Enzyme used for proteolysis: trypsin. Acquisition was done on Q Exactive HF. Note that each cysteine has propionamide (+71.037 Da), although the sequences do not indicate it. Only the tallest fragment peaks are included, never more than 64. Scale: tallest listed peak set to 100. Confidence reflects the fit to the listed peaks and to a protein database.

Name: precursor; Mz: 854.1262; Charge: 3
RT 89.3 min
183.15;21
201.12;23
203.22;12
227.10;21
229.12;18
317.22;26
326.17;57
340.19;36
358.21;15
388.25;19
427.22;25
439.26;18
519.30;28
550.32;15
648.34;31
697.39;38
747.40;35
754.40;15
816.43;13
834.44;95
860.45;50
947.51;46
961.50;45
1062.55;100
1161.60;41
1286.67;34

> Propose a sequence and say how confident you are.
PELPLFYTPIDLVDISVEMAGLK
Probability correct: 99%
Other contenders: none close

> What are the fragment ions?
201.12 internal-IS; 227.10 b2; 229.12 internal-ID; 317.22 y3; 326.17 internal-PID; 340.19 b3; 358.21 internal-PLF; 388.25 y4; 427.22 internal-TPID; 439.26 internal-PIDL; 519.30 y5; 550.32 b5; 648.34 y6; 697.39 b6; 747.40 y7; 816.43 y8-H2O; 834.44 y8; 860.45 b7; 947.51 y9; 961.50 b8; 1062.55 y10; 1161.60 y11; 1286.67 b11

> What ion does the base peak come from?
That's y10 at m/z 1062.55, in other words the last 10 residues (DISVEMAGLK), charge 1+.

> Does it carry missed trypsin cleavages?
No, none.

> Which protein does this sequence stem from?
Dihydropyrimidine dehydrogenase [NADP(+)] (DPYD, F1N549), residues 519 to 541.

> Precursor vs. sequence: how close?
Theory gives m/z 854.1255; the error is then +0.8 ppm.